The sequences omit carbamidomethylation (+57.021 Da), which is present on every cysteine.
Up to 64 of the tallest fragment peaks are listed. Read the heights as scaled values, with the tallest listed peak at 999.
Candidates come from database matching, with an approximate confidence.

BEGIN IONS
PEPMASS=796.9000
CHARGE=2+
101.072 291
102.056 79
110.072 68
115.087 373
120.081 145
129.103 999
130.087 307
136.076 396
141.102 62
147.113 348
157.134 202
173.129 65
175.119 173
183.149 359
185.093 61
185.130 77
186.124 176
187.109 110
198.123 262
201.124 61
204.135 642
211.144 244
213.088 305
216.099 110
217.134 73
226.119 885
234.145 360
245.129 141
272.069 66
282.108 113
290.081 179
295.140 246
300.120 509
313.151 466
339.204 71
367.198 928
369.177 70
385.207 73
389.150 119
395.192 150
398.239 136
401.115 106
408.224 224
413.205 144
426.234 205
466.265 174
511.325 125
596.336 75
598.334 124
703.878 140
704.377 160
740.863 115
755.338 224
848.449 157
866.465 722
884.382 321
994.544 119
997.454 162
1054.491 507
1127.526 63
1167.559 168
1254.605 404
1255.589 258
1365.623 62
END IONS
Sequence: IPQSLGIECEVYGK - 99%
Matched intensity: 56% | Bond coverage: 11 of 13 | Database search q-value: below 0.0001 | Taxon: Neurospora crassa
Peak labels:
* 147.113 = y1
* 204.135 = y2
* 367.198 = y3
* 466.265 = y4
* 755.338 = y6
* 884.382 = y7
* 997.454 = y8
* 1054.491 = y9
* 1167.559 = y10
* 1254.605 = y11
* 211.144 = b2
* 339.204 = b3
* 426.234 = b4
* 596.336 = b6
* 1127.526 = b10
* 129.103 = y1-18
* 130.087 = y1-17
* 186.124 = y2-18
* 187.109 = y2-17
* 1365.623 = y12-17
* 408.224 = b4-18
* 183.149 = a2
* 398.239 = a4
* 295.140 = internal-PQS-18
* 313.151 = internal-PQS
* 389.150 = internal-CEV
* 101.072 = imm(Q)
* 102.056 = imm(E)
* 136.076 = imm(Y)

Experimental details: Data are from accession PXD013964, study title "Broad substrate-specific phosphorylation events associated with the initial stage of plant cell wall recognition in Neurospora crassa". The material is from Neurospora crassa. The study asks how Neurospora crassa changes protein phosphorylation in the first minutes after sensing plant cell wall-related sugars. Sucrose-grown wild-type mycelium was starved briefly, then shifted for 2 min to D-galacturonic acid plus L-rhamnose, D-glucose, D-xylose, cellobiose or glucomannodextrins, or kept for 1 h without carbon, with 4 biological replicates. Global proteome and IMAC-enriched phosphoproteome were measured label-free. Conditions of this sample: strain: FGSC 2489; genotype: wild type; medium: Vogel's salts, pre-grown on 2% sucrose; treatment: cellobiose; dose: 0.5%; time: 2 minute. Protease: trypsin. The instrument in this experiment was Q Exactive.